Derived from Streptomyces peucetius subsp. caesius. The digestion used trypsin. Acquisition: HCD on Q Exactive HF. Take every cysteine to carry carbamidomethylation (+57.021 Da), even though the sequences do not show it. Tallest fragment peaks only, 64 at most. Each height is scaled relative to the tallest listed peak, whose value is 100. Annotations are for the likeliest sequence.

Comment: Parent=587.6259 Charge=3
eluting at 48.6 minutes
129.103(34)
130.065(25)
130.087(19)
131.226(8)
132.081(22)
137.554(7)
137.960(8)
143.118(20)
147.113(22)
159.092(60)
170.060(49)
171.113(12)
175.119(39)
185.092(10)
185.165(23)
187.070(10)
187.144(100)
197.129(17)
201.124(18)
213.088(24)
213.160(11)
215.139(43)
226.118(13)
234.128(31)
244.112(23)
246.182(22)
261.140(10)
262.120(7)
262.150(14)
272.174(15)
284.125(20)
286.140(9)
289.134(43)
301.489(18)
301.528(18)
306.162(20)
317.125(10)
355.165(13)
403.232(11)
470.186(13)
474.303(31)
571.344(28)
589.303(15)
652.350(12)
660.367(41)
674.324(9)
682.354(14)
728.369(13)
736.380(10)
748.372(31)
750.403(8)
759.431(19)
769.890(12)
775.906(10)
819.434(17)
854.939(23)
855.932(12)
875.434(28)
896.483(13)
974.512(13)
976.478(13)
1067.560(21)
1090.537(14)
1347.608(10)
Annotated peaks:
m/z 175.12: y1
m/z 262.15: y2
m/z 474.30: y4
m/z 660.37: y6
m/z 759.43: y7
m/z 896.48: y8
m/z 1067.56: y10
m/z 306.16: a2
m/z 159.09: imm. W
Possible sequences:
1. WFGGM[Oxidation]VGNHVADLVSR | probable
Formula: C78H117N23O22S; Precursor error: +5.4 ppm; Explained intensity: 20%; Cleavages seen: 7 of 15; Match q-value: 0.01; Species: Streptomyces peucetius; Measured neutral mass: 1759.856 Da; Order not fixed by the main ion series: W1-V6, G7-N8, A11-D12, L13-V14